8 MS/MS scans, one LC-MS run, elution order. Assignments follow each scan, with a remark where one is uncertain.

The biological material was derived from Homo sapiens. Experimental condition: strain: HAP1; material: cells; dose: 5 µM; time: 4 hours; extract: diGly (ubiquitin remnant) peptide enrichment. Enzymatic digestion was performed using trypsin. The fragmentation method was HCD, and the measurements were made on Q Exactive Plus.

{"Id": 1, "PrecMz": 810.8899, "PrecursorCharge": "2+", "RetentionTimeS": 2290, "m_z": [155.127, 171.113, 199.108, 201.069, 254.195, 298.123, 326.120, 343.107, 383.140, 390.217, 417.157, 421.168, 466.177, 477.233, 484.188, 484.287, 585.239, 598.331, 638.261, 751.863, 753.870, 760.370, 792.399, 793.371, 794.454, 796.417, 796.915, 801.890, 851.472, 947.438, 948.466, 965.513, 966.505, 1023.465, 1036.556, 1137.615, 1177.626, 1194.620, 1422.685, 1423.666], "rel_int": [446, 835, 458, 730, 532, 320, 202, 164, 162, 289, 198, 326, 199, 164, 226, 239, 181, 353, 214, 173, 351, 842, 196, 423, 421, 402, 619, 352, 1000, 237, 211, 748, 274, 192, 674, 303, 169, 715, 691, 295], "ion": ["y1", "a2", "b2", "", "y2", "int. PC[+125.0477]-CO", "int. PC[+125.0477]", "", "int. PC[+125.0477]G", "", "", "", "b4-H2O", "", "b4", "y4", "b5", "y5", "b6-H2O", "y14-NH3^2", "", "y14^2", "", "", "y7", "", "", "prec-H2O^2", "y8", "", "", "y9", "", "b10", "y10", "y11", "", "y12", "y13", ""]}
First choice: TPC[+125.0477]GTANGPVNTEVK[+8.0142] (fairly high)

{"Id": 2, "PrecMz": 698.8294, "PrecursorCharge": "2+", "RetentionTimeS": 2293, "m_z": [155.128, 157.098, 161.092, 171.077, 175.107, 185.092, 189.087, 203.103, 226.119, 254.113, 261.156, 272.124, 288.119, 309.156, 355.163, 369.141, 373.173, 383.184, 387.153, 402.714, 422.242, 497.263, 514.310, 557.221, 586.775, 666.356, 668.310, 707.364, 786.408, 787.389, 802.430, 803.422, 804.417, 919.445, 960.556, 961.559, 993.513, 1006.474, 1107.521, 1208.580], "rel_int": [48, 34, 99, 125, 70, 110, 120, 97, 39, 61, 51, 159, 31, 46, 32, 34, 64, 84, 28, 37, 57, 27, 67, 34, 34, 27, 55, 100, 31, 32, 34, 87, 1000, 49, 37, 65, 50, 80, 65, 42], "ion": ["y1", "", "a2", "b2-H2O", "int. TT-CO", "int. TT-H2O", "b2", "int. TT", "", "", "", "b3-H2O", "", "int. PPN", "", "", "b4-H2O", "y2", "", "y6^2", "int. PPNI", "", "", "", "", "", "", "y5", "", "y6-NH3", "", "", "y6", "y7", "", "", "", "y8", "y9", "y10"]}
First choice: STTTSDPPNIC[+125.0477]K[+8.0142] (fairly high)

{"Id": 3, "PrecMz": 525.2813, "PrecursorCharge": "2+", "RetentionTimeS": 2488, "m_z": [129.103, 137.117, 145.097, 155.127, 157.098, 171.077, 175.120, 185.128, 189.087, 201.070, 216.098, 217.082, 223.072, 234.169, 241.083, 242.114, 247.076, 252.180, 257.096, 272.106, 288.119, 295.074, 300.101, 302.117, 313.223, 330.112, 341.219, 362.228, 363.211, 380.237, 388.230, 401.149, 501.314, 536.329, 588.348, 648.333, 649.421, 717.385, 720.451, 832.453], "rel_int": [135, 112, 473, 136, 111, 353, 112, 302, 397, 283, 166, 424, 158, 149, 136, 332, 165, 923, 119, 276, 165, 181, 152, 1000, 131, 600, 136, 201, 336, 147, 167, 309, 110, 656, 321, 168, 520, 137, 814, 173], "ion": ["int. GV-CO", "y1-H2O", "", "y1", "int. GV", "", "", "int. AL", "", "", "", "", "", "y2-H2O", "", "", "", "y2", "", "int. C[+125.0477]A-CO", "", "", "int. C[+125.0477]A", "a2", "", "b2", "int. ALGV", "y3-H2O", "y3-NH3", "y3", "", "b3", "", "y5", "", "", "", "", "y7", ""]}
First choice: TC[+125.0477]ALGVQPK[+8.0142] (fairly high)

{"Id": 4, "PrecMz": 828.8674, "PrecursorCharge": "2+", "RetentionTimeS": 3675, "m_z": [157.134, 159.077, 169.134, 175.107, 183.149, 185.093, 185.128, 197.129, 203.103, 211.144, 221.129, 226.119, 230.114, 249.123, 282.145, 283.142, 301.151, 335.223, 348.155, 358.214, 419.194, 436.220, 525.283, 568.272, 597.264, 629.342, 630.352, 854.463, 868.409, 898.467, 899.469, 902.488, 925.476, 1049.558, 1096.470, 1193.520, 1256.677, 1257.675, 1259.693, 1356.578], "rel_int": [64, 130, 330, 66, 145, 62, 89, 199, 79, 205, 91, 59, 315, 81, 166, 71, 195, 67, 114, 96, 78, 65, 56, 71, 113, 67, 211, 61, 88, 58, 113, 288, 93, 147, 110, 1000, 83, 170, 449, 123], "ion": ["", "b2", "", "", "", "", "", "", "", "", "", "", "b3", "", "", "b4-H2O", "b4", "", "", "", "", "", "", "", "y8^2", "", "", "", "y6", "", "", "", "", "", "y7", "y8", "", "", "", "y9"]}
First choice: TGAAYPC[+125.0477]FC[+125.0477]SPQR[+6.0201] (fairly high)

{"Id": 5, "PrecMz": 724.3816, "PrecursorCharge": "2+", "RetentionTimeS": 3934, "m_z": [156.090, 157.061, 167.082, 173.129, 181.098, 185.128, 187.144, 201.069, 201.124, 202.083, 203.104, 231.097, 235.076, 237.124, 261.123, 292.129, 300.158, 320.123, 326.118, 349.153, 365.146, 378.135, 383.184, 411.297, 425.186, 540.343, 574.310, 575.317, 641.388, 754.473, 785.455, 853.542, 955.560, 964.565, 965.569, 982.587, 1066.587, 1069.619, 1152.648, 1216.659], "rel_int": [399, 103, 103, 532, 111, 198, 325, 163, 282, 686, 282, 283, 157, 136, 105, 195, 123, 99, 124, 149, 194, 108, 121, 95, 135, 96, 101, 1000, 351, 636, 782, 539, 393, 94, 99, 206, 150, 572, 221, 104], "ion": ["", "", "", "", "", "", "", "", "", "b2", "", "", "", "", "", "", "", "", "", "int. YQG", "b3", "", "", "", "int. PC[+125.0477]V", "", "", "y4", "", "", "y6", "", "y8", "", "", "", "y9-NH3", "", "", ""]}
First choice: SNYQGLPLPC[+125.0477]VK[+4.0251] (medium)

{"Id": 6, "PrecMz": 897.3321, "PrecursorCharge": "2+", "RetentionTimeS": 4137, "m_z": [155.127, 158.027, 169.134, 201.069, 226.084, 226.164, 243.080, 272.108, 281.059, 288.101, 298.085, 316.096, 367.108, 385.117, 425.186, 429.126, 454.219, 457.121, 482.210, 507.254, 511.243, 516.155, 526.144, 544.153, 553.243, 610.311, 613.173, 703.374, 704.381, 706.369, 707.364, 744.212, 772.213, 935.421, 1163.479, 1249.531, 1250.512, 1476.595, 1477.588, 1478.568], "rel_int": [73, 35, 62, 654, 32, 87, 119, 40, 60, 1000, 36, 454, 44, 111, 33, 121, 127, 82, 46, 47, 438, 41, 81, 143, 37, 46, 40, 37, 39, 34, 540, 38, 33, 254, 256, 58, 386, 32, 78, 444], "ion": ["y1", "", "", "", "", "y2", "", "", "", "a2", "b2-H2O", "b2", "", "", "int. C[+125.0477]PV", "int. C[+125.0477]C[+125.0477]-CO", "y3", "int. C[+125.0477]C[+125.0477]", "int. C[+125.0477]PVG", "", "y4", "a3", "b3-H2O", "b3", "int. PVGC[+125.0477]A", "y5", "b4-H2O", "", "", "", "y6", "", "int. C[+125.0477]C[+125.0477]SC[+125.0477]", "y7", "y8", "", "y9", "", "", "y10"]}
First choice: SC[+125.0477]C[+125.0477]SC[+125.0477]C[+125.0477]PVGC[+125.0477]AK[+8.0142] (fairly high)

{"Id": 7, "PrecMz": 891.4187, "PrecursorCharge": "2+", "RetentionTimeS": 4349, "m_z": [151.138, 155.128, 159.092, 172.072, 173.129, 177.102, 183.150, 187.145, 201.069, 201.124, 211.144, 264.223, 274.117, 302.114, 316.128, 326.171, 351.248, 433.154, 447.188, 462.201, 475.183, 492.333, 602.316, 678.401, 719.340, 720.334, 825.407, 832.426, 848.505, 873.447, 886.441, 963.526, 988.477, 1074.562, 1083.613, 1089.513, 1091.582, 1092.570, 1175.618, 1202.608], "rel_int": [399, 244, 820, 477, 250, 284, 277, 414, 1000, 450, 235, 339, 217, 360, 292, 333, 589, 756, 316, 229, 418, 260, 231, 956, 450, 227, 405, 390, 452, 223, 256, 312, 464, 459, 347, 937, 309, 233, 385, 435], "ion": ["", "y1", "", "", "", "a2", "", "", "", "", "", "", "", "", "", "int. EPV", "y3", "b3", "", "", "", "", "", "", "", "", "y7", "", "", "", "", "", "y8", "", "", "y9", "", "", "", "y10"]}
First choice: GFC[+125.0477]FITYTDEEPVK[+8.0142] (fairly high)

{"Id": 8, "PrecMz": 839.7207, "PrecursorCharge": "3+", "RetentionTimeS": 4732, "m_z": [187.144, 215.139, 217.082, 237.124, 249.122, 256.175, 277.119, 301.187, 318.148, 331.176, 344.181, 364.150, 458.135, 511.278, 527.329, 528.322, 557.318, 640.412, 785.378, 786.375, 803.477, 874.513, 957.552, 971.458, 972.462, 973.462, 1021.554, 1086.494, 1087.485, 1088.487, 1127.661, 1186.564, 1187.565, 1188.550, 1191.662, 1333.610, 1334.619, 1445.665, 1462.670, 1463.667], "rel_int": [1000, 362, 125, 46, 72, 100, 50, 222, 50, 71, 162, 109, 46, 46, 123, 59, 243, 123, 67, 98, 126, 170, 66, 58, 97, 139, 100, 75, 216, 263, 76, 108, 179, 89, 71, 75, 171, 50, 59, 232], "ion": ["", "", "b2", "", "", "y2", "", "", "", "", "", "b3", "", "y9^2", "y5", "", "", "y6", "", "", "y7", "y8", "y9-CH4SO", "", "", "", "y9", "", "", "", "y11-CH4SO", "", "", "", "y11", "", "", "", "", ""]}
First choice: TDFYDQC[+125.0477]NDVGLM[+15.9949]AYLGTITK[+8.0142] (fairly high)